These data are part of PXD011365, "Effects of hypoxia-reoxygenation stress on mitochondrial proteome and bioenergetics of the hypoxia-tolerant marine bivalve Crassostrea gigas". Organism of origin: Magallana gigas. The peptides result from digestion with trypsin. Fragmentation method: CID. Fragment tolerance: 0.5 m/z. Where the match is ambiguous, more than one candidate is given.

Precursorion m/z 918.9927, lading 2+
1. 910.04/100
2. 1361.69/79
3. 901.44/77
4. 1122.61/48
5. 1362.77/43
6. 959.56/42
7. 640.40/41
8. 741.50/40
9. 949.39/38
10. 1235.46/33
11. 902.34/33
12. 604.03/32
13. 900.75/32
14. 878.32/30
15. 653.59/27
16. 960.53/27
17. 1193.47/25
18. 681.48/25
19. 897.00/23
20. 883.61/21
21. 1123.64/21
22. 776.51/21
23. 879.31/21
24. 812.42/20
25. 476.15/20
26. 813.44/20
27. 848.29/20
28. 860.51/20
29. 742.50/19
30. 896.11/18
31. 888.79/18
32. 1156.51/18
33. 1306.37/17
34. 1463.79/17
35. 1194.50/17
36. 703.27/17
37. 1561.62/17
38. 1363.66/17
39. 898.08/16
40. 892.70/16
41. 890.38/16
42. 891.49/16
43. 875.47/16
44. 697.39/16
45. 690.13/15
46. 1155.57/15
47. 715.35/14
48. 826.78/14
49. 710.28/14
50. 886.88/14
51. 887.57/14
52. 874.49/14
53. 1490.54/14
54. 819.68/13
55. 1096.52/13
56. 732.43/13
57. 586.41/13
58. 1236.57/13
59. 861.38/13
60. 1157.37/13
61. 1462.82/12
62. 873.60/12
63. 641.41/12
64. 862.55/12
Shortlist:
#1 (+57.02)-STETPAAYFATPLLLGK: toss-up, 50%
Measured neutral mass: 1835.971 Da
What each peak is:
476.15 → b4
640.40 → y6
641.41 → y6 iso1
681.48 → y13(2+)
715.35 → b7
741.50 → y7
742.50 → y7 iso1
812.42 → y8
878.32 → b8
879.31 → b8 iso1
910.04 → parent-H2O(2+)
959.56 → y9
960.53 → y9 iso1
1096.52 → b10
1122.61 → y10
1123.64 → y10 iso1
1361.69 → y13
1362.77 → y13 iso1
1462.82 → y14